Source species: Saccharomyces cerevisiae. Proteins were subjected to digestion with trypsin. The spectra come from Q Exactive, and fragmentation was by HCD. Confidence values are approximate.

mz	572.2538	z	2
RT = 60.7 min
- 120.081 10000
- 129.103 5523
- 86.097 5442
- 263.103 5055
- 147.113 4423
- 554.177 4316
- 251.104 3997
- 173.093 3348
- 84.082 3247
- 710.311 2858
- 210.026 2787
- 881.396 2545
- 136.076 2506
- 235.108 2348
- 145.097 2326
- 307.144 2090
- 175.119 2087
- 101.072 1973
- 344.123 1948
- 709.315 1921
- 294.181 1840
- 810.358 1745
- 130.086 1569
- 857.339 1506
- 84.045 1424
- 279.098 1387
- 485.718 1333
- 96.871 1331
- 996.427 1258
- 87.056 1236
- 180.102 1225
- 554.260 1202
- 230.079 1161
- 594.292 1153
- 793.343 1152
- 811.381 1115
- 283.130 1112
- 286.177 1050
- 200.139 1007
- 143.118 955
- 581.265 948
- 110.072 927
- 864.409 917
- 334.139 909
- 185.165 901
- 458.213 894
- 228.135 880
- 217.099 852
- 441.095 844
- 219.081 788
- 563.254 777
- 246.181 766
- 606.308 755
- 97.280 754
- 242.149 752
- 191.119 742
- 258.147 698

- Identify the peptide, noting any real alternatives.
  1. FDATN(deam)TSVC(cam)K [0.98]

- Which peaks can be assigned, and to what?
  84.082 (immonium K-NH3); 120.081 (immonium F); 129.103 (y1-H2O); 130.086 (y1-NH3); 147.113 (y1); 235.108 (a2); 263.103 (b2); 307.144 (y2); 334.139 (b3); 563.254 (precursor-H2O^2); 594.292 (y5); 709.315 (y6); 793.343 (y7-NH3); 810.358 (y7); 881.396 (y8); 996.427 (y9)

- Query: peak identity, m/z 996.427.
  The peak at m/z 996.427 comes from y9, that is, the last 9 residues (DATNTSVCK), charge 1+.

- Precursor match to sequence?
  Expected m/z 572.2530; deviation +1.4 ppm.